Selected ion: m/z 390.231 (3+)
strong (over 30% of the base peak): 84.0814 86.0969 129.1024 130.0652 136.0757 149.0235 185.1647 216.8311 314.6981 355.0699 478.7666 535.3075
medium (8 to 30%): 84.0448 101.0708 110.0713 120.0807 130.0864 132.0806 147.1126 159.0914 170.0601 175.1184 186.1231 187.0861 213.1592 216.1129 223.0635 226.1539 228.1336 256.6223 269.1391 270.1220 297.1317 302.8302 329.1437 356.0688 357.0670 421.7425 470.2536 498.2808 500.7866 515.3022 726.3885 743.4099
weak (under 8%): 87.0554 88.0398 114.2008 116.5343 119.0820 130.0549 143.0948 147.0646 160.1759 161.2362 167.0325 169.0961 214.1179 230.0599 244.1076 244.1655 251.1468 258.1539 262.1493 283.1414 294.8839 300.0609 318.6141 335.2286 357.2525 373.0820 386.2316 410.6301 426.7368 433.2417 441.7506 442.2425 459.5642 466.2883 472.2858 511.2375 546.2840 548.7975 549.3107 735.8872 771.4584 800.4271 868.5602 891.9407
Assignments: imm. L/I (86.10); imm. N (87.06); imm. D (88.04); y1+ (175.12); a2+ (185.16); b2+ (213.16); y4++ (258.15); y2+ (262.15); y5++ (314.70); int NVD (329.14); y7++ (421.74); y8-NH3++ (470.25); y8++ (478.77); y4-NH3+ (498.28); y4+ (515.30); y9++ (535.31); y6-NH3+ (726.39); y6+ (743.41)
Assignment: VLNVDIPRSR, 0.99
PTMs: none; Monoisotopic mass: 1167.6724 Da; Share of listed intensity explained: 38%; Species: Mus musculus; Precursor neutral mass: 1167.671 Da

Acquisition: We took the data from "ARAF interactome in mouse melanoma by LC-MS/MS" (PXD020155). Species of origin: Mus musculus. Sample conditions: strain: NRAS-mutated mouse melanoma cells; material: cultured melanoma cells; medium: HAM F-12 with 10% fetal bovine serum; extract: anti-ARAF immunoprecipitation, on-bead tryptic digest. Peptides were generated by digestion with trypsin. Recorded with HCD fragmentation (instrument: Q Exactive HF-X).